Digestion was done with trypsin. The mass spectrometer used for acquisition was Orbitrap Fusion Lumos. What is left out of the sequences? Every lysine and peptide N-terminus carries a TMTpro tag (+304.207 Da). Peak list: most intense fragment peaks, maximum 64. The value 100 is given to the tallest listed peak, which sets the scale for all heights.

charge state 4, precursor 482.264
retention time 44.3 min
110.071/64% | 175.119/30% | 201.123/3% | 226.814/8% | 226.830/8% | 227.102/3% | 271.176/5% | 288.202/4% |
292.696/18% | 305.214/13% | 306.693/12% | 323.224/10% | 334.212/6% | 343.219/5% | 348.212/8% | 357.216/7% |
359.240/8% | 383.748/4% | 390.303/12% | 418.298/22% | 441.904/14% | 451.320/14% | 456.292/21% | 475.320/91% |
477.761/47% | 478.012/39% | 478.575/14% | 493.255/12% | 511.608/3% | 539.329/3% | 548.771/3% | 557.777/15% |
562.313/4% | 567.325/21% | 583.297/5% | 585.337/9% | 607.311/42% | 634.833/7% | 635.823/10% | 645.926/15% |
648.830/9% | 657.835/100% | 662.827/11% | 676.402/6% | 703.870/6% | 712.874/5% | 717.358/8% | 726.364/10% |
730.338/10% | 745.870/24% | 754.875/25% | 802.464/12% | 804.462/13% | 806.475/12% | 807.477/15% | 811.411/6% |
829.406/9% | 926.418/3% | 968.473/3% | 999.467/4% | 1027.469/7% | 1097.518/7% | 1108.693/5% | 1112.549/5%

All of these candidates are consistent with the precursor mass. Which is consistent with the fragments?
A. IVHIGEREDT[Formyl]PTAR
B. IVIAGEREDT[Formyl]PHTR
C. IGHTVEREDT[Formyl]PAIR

Final answer: C, IGHTVEREDT[Formyl]PAIR. Compare the matched b and y ions: 3 for A, 3 for B and 16 for C.

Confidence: 90%
Fragment ions: {"110.07": "imm. H", "175.12": "y1+", "201.12": "int TV", "227.10": "int T[Formyl]P", "271.18": "y2-NH3+", "288.20": "y2+", "305.21": "cleaved tag", "306.69": "b3++", "348.21": "b4-H2O++", "357.22": "b4++", "359.24": "y3+", "390.30": "a1+", "418.30": "b1+", "456.29": "y4+", "475.32": "b2+", "477.76": "p-H2O++++", "478.01": "p-NH3++++", "493.26": "y8++", "548.77": "y9-H2O++", "557.78": "y9++", "567.33": "y5-H2O+", "585.34": "y5+", "607.31": "y10++", "648.83": "y11-H2O++", "657.84": "y11++", "717.36": "y12-H2O++", "726.36": "y12++", "745.87": "y13-H2O++", "754.88": "y13++", "811.41": "b12-NH3++", "829.41": "y7+", "968.47": "y8-NH3+", "1097.52": "y9-NH3+"}